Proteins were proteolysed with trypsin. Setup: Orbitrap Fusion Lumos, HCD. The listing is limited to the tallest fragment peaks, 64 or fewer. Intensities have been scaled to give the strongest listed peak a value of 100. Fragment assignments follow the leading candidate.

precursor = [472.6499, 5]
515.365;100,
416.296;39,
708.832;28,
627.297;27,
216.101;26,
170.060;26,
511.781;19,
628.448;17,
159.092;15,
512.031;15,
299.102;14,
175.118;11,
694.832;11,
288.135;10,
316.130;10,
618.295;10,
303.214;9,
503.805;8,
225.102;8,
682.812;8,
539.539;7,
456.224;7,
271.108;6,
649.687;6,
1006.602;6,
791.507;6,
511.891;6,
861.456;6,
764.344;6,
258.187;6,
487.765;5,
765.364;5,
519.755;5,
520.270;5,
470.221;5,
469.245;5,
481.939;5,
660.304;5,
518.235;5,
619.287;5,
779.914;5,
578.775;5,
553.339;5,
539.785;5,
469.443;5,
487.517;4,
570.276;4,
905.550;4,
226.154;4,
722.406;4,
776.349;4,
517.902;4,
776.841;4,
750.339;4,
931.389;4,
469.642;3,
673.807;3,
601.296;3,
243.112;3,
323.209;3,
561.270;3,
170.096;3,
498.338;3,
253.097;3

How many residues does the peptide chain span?
Residue count: 20.

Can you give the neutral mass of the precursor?
2358.213 Da, the result of (m/z minus 1.00728) times 5.

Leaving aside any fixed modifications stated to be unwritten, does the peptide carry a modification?
None to report.

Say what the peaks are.
159.09	W immonium
175.12	y1
226.15	PK internal
258.19	y4 2+
288.14	a2
303.21	y2
316.13	b2
323.21	PPK internal
416.30	y3
469.25	p-NH3 5+
469.44	p-NH3 5+ isotope
469.64	p-NH3 5+ 2nd isotope
481.94	y13 3+
498.34	y4-NH3
503.81	y8 2+
515.37	y4
553.34	y9 2+
601.30	PPKYD internal
628.45	y5
649.69	y17 3+
722.41	y13 2+
776.35	b14-NH3 2+
779.91	y14 2+
791.51	y6
861.46	y15 2+
905.55	y7
1006.60	y8

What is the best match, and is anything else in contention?
  WEPPKYDGGSHVTNYIVLKR	0.99

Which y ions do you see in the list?
y1, y2, y3, y4, y5, y6, y7, y8, y9, y13, y14, y15 and y17.

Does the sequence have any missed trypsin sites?
Missed cleavage count: 2; located after K5 and K19.

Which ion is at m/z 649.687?
m/z 649.687 represents y17 3+, namely the last 17 residues (PKYDGGSHVTNYIVLKR), charge 3+.